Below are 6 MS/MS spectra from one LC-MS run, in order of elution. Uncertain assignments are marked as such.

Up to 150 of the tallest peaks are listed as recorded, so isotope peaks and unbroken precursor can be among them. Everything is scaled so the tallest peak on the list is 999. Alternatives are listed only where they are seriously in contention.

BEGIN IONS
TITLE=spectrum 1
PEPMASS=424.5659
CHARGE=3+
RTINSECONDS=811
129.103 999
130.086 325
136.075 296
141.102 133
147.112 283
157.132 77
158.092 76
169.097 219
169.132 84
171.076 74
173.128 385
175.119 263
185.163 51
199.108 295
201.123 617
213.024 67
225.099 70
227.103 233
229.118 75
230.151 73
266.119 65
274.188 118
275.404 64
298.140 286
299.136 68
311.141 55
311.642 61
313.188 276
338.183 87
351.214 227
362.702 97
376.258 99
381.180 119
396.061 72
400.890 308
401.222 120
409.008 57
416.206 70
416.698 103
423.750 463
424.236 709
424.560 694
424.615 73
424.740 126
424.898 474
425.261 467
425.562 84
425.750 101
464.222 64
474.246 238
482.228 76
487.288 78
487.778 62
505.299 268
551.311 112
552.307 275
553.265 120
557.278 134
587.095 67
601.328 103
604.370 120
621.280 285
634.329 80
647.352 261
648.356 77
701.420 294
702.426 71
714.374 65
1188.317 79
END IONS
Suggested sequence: APEATTPVETKK
Confidence: 98%
Monoisotopic mass: 1270.6769 Da
Error: -0.8 ppm
Cleavages seen: 8 of 11
Residues whose order the peaks leave open: A4-T6, T10-K11
Annotation: 129.103 = y1-H2O; 130.086 = y1-NH3; 400.890 = y11^3+; 701.420 = y6; 298.140 = b3; 147.112 = y1; 552.307 = y10^2+; 505.299 = y4; 351.214 = y6^2+; 169.097 = b2; 141.102 = a2; 553.265 = b6-H2O; 604.370 = y5; 401.222 = y11^3+ iso1; 376.258 = y3; 487.288 = y4-H2O; 702.426 = y6 iso1; 487.778 = y9^2+

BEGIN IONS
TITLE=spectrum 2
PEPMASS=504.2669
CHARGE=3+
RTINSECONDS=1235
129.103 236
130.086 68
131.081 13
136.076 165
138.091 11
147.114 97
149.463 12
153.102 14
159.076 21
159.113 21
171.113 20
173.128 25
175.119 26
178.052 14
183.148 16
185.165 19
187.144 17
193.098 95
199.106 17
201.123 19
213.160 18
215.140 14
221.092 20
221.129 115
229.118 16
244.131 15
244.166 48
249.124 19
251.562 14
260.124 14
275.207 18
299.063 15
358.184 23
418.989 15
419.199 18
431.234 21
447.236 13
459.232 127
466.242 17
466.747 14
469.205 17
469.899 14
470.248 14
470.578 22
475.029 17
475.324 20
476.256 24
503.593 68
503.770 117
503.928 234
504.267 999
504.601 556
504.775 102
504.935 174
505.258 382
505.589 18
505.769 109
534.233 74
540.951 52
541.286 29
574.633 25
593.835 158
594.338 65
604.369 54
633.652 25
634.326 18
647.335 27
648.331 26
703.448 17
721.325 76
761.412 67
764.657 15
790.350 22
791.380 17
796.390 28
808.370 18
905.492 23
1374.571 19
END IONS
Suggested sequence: RSNTFDSVESIKK
Confidence: 99%
Monoisotopic mass: 1509.7787 Da
Error: +0.1 ppm
Cleavages seen: 10 of 12
Residues whose order the peaks leave open: R1-S2, S10-I11
Annotation: 504.267 = p^3+; 504.601 = p^3+ iso1; 129.103 = y1-H2O; 504.935 = p^3+ iso2; 459.232 = b4; 147.114 = y1; 721.325 = b6; 130.086 = y1-NH3; 604.369 = y5; 358.184 = b3; 905.492 = y8; 790.350 = b7-H2O; 431.234 = a4; 475.324 = y4; 808.370 = b7; 275.207 = y2; 634.326 = y11^2+; 703.448 = y6

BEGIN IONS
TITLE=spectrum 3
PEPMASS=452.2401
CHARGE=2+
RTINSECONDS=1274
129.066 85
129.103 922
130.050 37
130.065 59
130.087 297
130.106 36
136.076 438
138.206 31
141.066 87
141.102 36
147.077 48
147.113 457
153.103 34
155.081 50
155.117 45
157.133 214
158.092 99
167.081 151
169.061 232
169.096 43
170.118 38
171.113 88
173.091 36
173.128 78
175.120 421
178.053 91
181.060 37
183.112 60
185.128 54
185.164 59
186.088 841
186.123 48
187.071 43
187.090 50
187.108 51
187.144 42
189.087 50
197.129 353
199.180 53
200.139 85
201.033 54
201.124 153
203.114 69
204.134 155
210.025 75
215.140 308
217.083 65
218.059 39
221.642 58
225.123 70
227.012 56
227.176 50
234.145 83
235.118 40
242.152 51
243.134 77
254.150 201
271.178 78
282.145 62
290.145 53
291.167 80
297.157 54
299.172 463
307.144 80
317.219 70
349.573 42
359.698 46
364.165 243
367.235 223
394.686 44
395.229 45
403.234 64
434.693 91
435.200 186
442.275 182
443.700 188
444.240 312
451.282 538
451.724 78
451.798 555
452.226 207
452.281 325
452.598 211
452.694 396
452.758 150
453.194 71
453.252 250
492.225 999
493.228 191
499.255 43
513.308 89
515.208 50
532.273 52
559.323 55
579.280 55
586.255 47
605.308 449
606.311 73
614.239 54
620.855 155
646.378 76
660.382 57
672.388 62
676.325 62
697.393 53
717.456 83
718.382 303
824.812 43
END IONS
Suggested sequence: ANLLGAGC(cam)K
Confidence: 99%
Monoisotopic mass: 902.4644 Da
Error: +1.4 ppm
Cleavages seen: 7 of 8
Residues whose order the peaks leave open: A1-N2
Annotation: 492.225 = y5; 129.103 = y1-H2O; 186.088 = b2; 299.172 = b3; 147.113 = y1; 605.308 = y6; 130.087 = y1-NH3; 364.165 = y3; 169.061 = b2-NH3; 493.228 = y5 iso1; 435.200 = y4; 158.092 = a2; 307.144 = y2; 271.178 = a3; 606.311 = y6 iso1; 282.145 = b3-NH3; 242.152 = LGA internal; 187.090 = b2 iso1; 359.698 = y7^2+; 395.229 = b4-NH3

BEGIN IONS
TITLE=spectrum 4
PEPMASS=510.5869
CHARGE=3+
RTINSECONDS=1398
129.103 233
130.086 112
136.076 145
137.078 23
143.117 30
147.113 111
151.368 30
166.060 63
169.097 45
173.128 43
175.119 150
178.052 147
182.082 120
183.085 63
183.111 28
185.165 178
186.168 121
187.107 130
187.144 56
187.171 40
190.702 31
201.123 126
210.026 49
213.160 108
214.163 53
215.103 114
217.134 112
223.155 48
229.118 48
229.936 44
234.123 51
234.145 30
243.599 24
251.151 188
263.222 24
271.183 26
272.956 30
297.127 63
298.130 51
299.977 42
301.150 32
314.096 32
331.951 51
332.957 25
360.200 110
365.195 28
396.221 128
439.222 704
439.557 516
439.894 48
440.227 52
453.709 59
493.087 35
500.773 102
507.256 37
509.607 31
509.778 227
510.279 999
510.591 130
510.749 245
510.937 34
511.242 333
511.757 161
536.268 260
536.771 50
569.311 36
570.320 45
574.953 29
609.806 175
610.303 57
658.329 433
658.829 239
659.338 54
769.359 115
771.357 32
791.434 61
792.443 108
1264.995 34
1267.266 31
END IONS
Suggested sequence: VDPFGNARPTDGQR
Confidence: 90%
Monoisotopic mass: 1528.7383 Da
Error: +0.4 ppm
Cleavages seen: 5 of 13
Residues whose order the peaks leave open: V1-D2, G5-D11, G12-Q13
Annotation: 439.222 = y12^3+; 439.557 = y12^3+ iso1; 658.329 = y12^2+; 536.268 = y10^2+; 658.829 = y12^2+ iso1; 609.806 = y11^2+; 175.119 = y1; 187.107 = a2; 510.591 = p^3+; 215.103 = b2; 360.200 = y3; 610.303 = y11^2+ iso1; 440.227 = y12^3+ iso3; 536.771 = y10^2+ iso1; 439.894 = y12^3+ iso2

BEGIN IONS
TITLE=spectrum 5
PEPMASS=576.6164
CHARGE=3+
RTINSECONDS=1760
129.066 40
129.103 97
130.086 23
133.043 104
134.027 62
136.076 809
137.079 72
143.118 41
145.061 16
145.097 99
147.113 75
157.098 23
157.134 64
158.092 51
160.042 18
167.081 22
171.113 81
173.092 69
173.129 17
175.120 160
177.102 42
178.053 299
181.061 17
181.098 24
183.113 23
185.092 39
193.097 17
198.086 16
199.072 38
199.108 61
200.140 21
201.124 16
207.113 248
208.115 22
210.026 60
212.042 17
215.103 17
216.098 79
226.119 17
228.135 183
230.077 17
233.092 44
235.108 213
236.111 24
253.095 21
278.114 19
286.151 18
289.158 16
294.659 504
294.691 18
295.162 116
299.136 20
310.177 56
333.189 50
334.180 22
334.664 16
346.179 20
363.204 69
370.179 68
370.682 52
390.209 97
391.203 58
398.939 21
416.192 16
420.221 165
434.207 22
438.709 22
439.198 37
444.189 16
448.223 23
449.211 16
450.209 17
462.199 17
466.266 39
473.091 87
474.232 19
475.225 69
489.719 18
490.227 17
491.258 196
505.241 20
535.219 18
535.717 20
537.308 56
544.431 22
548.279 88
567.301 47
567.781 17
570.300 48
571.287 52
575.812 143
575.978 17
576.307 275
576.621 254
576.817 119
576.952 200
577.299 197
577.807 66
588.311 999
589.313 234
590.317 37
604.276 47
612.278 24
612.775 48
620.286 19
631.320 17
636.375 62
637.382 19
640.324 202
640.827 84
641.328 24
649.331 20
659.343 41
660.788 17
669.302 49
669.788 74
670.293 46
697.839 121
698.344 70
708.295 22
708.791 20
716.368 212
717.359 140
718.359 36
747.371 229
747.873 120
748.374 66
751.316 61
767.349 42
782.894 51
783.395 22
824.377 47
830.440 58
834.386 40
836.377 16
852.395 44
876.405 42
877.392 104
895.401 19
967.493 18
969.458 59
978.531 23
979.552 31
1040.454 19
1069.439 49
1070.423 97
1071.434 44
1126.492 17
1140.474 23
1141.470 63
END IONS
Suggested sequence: YAVDPTNHLLENGRE
Confidence: 98%
Monoisotopic mass: 1726.8275 Da
Error: -0.1 ppm
Cleavages seen: 10 of 14
Residues whose order the peaks leave open: P5-N7, G13-E15
Annotation: 136.076 = immonium Y; 576.621 = p^3+; 207.113 = a2; 747.371 = y13^2+; 235.108 = b2; 640.324 = y11^2+; 576.952 = p^3+ iso1; 717.359 = y6; 697.839 = y12^2+; 747.873 = y13^2+ iso1; 640.827 = y11^2+ iso1; 137.079 = immonium Y iso1; 698.344 = y12^2+ iso1; 475.225 = y4; 748.374 = y13^2+ iso2; 830.440 = y7; 782.894 = y14^2+; 604.276 = y5; 718.359 = y6 iso1; 236.111 = b2 iso1; 181.098 = y3^2+; 641.328 = y11^2+ iso2; 783.395 = y14^2+ iso1; 208.115 = a2 iso1; 334.180 = b3; 286.151 = y2-H2O; 967.493 = y8; 450.209 = PTNH internal; 631.320 = y11-H2O^2+; 449.211 = b4
Probably mixed in: GGLYGGPSYC(cam)GAPTSQR (3+, m/z 576.60): 175.120 = y1; 228.135 = b3; 390.209 = y3; 448.223 = b5; 491.258 = y4; 505.241 = b6; 588.311 = y5; 716.368 = y7; 852.395 = b9; 876.405 = y8; 1069.439 = b11; 1126.492 = y10; 1140.474 = b12

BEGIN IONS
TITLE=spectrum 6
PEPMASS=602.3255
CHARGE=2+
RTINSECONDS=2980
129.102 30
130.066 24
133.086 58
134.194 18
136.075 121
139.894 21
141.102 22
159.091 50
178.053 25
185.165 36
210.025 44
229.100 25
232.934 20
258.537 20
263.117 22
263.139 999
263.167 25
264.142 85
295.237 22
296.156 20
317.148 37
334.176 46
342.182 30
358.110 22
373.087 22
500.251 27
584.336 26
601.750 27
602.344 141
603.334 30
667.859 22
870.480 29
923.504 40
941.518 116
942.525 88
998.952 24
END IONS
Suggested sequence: unassigned

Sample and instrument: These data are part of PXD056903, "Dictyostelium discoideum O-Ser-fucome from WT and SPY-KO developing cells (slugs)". organism=Dictyostelium discoideum. Conditions of this sample: strain: AX3; genotype: wild type; treatment: immunoprecipitation with anti-O-Ser-fucose antibody; extract: anti-FOS immunoprecipitate. The protease used was trypsin. MS/MS on Q Exactive Plus, fragmentation by HCD.